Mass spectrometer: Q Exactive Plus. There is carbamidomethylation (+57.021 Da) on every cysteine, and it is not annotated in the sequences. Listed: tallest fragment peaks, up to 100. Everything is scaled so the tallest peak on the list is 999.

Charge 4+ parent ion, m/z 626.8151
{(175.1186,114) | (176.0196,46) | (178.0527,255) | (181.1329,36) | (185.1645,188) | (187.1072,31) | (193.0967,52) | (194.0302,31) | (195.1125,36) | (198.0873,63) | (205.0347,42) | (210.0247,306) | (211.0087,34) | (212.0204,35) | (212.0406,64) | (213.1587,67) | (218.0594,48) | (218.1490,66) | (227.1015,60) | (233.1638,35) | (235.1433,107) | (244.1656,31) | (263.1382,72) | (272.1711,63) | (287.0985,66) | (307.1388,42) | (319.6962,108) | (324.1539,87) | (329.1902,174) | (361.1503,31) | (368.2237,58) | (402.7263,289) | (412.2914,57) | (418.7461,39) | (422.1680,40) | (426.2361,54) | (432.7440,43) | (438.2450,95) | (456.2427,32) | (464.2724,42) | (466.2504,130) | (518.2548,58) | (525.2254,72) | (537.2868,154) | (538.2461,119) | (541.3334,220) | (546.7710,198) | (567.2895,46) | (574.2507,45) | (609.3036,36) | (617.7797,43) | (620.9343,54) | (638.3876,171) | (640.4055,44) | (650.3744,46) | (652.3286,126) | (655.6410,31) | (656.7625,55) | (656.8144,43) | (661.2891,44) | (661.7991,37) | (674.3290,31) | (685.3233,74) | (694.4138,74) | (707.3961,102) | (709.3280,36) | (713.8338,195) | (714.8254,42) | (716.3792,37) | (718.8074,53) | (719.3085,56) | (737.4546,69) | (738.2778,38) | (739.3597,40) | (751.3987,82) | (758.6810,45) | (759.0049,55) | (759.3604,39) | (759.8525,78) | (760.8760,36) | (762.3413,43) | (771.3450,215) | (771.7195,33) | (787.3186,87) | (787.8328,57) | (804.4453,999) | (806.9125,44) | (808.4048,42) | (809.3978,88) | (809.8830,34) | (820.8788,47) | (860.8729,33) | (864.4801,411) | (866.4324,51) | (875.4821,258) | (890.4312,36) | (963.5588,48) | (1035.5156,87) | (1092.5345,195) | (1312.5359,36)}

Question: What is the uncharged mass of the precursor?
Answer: The neutral mass is 2503.231 Da, from (m/z − 1.00728) × 4.

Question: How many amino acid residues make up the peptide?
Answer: It has 25 residues.

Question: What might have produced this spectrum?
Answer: LVKAEPPEVDGGGYGCAPGLAHGPR
Posterior probability: 99%

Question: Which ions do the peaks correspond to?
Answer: {"175.1186": "y1", "185.1645": "a2", "195.1125": "internal PP", "213.1587": "b2", "218.0594": "internal GC", "227.1015": "internal EP", "272.1711": "y2", "287.0985": "internal DGGG", "319.6962": "b6++", "324.1539": "internal EPP", "329.1902": "y3", "368.2237": "b7++", "402.7263": "y8++", "412.2914": "b4", "426.2361": "internal KAEP", "432.7440": "b8++", "438.2450": "y9++", "466.2504": "y4", "518.2548": "y10++", "537.2868": "y5", "538.2461": "internal PPEVD", "541.3334": "b5", "546.7710": "y11++", "638.3876": "b6", "650.3744": "y6", "656.8144": "y13++", "685.3233": "y14++", "707.3961": "y7", "713.8338": "y15++", "762.3413": "y16-H2O++", "771.3450": "y16++", "804.4453": "y8", "820.8788": "y17++", "864.4801": "b8", "875.4821": "y9", "1035.5156": "y10", "1092.5345": "y11"}

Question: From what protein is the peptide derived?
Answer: Krueppel-like factor 2 (Klf2, Q60843), residues 119 to 143.

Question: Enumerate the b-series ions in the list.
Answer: b2, b4, b5, b6, b7 and b8.

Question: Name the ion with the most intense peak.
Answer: The peak at m/z 804.4453 is y8: the last 8 residues (PGLAHGPR), charge 1+.

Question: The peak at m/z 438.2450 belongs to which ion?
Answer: The signal at m/z 438.2450 corresponds to y9++, namely the last 9 residues (APGLAHGPR), charge 2+.